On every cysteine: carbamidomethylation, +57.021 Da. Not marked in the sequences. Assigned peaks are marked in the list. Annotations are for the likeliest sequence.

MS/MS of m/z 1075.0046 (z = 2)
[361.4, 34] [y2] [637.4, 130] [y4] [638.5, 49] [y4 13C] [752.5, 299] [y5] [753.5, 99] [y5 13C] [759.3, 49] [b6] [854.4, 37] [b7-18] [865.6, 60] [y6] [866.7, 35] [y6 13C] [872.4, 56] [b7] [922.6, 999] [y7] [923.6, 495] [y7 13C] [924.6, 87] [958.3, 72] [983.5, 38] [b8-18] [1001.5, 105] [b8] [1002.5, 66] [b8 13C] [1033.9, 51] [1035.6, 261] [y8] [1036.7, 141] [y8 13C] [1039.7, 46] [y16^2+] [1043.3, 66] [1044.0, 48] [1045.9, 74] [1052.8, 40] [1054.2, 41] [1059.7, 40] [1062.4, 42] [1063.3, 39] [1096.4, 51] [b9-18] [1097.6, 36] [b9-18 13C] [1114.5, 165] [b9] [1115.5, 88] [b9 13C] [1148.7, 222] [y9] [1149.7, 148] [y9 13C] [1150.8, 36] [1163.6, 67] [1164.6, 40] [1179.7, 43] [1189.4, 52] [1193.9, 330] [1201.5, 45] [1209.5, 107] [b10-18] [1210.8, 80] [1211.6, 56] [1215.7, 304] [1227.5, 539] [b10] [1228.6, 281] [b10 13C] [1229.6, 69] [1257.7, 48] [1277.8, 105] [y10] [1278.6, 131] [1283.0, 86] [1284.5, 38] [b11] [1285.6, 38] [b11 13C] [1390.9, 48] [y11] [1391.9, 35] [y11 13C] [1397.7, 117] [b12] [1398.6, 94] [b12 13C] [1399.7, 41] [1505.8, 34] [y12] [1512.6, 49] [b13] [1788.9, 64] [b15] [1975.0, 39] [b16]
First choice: AYM(+15.99)M(+15.99)DDLELIGLDYLWR
Certainty: confident
Elemental formula: C97H145N21O30S2
Theoretical neutral mass: 2147.9908 Da
Cleavages seen: 12 of 16
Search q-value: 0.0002
From protein: Ubiquitin carboxyl-terminal hydrolase 9X (Usp9x, P70398)
Species: Mus musculus
Order taken from the database: Y2-D5, Y14-L15

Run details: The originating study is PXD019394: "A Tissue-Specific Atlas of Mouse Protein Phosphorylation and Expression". Sample: Mus musculus. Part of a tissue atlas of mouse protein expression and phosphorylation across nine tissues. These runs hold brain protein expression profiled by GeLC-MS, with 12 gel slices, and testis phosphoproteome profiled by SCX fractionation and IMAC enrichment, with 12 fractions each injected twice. Sample details: run type: fraction series; material: brain; extract: whole proteome, in-gel tryptic digest; fraction: 2. Cleaved with trypsin. How were the spectra acquired? On LTQ Orbitrap, using CID. The fragment scans are low resolution (about ±0.5 m/z).